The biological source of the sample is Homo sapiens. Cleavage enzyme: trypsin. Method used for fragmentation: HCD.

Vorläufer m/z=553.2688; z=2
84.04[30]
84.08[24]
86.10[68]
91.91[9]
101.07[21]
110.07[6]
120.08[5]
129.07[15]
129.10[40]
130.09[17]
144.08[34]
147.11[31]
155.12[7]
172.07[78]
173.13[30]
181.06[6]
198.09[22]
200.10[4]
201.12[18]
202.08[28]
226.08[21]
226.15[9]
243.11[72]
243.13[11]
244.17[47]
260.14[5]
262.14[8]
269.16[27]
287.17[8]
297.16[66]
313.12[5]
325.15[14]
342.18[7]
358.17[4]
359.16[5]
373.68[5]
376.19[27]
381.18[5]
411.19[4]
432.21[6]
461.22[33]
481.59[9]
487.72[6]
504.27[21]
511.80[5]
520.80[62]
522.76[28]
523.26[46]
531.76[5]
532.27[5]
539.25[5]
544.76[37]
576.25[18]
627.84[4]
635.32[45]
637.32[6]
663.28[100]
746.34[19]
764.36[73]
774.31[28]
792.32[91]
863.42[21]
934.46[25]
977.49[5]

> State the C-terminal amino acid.
Residue: lysine (K).

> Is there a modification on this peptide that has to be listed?
Yes, as follows: carbamylation on the N-terminus.

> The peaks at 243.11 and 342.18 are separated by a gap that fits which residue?
They sit 99.07 apart, and that matches valine (V) (residue mass 99.07).

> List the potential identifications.
#1 [Carbamyl]-QAVEMKNDK: 99%

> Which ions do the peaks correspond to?
147.11 = y1; 262.14 = y2; 376.19 = y3; 504.27 = y4; 635.32 = y5; 764.36 = y6; 863.42 = y7; 432.21 = y7(2+); 934.46 = y8; 172.07 = b1; 243.11 = b2; 342.18 = b3; 129.10 = y1-H2O; 130.09 = y1-NH3; 358.17 = y3-H2O; 359.16 = y3-NH3; 746.34 = y6-H2O; 373.68 = y6-H2O(2+); 226.08 = b2-NH3; 325.15 = b3-NH3; 144.08 = a1; 544.76 = parent-NH3(2+); 84.04 = imm(E-H2O); 84.08 = imm(K-NH3); 101.07 = imm(Q)

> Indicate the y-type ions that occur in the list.
y1, y2, y3, y4, y5, y6, y7 and y8.

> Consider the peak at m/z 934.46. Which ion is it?
It is y8 at m/z 934.46: the last 8 residues (AVEMKNDK), charge 1+.